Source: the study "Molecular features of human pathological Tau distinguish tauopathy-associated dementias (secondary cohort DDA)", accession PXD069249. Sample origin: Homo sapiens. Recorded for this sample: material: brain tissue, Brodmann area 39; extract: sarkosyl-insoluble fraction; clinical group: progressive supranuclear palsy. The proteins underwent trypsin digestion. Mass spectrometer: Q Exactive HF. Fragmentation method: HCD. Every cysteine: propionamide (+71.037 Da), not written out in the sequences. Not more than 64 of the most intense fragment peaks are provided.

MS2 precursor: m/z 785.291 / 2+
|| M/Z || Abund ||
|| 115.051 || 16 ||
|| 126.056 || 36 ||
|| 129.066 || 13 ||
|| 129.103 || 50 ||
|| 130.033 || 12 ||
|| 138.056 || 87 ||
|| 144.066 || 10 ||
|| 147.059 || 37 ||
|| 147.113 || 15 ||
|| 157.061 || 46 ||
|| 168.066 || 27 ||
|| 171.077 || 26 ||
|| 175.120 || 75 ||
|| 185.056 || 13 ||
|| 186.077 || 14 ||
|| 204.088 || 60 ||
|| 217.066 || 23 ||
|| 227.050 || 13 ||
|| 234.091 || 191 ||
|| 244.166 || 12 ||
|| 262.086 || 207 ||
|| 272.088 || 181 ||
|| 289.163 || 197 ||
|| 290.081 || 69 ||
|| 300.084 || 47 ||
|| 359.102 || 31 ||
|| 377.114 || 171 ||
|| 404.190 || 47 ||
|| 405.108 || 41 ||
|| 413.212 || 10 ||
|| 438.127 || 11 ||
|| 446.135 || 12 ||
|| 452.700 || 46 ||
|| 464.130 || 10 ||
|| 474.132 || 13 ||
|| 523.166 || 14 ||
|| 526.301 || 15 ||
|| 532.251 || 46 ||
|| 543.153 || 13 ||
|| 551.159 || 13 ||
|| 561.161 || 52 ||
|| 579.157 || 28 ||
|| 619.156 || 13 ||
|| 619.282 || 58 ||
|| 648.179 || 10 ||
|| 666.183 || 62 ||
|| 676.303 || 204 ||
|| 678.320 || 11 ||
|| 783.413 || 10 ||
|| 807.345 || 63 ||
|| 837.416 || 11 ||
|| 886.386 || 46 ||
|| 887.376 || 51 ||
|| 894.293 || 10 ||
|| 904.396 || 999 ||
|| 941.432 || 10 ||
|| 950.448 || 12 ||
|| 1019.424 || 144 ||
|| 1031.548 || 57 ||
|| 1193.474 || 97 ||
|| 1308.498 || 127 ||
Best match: SCDCDPMGSQDGGR [99%]
Formula: C57H92N20O26S3
Monoisotopic mass: 1568.5654 Da
Matched intensity: 76%
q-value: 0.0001
Protein: Laminin subunit beta-2 (LAMB2, P55268)
Residues: 409-422
Protein's organism: Homo sapiens
Order not fixed by the main ion series: S1-C2
Identified fragments: 175.120 = y1 | 289.163 = y3 | 404.190 = y4 | 532.251 = y5 | 619.282 = y6 | 676.303 = y7 | 807.345 = y8 | 904.396 = y9 | 452.700 = y9++ | 1019.424 = y10 | 1193.474 = y11 | 1308.498 = y12 | 262.086 = b2 | 377.114 = b3 | 551.159 = b4 | 666.183 = b5 | 886.386 = y9-H2O | 887.376 = y9-NH3 | 359.102 = b3-H2O | 648.179 = b5-H2O | 234.091 = a2 | 523.166 = a4 | 115.051 = int GG | 290.081 = int CD | 405.108 = int DCD | 464.130 = int CDC | 579.157 = int CDCD